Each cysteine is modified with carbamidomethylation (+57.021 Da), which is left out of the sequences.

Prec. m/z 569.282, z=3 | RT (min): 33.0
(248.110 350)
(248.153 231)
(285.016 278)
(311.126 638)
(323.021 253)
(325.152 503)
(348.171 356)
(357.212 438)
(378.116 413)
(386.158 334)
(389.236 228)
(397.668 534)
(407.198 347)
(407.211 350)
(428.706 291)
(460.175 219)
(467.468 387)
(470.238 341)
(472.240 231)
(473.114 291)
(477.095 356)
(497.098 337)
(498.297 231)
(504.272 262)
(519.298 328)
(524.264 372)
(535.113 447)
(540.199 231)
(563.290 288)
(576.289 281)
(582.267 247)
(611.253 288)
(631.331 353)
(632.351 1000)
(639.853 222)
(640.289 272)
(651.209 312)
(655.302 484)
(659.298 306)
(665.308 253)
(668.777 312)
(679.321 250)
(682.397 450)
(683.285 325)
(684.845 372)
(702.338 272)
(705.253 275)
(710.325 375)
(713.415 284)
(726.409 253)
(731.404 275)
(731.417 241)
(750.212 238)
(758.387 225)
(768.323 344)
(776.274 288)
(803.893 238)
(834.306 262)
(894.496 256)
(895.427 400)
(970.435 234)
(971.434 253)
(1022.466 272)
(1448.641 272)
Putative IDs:
- (pyro)-QHVSFTEYVKDELK	99%
Elemental formula: C78H116N18O25 | Calculated mass: 1704.8359 Da | Measured neutral mass: 1704.824 Da | Stretches of unproven order: Q1-V3, S4-F5, T6-E7, E12-K14
Identified fragments: 348.17 is b3, 357.21 is y6-H2O++, 389.24 is y3, 504.27 is y4, 563.29 is parent-H2O+++, 582.27 is b5, 632.35 is y5, 659.30 is b11++, 665.31 is b6-H2O, 713.42 is y6-H2O, 731.42 is y6, 894.50 is y7

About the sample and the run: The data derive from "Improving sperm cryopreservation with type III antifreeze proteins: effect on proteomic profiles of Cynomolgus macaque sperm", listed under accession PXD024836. Conditions of this sample: organism: Macaca fascicularis; material: sperm. The protease here was trypsin. MS instrument: timsTOF Pro.